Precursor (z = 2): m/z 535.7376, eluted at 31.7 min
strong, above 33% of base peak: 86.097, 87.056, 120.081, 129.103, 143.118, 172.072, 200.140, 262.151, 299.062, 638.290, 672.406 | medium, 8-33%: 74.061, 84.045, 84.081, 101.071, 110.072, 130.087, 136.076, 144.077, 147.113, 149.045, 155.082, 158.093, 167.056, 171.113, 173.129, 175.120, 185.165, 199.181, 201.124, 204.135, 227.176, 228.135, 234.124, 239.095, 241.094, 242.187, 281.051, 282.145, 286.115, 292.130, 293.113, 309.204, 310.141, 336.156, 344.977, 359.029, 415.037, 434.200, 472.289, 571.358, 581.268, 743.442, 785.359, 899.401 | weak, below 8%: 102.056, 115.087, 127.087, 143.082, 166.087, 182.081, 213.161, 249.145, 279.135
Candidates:
  (+57.02)-GGNFGFGDSR, 70%
Assigned peaks: 87.056 -> a1; 120.081 -> F immonium; 144.077 -> a2; 158.093 -> y1-NH3; 172.072 -> b2; 175.120 -> y1; 262.151 -> y2; 286.115 -> b3; 434.200 -> y4; 581.268 -> y5; 638.290 -> y6; 785.359 -> y7; 899.401 -> y8

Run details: Conditions of this sample: material: lung. For digestion, trypsin was used. Dissociation method: HCD.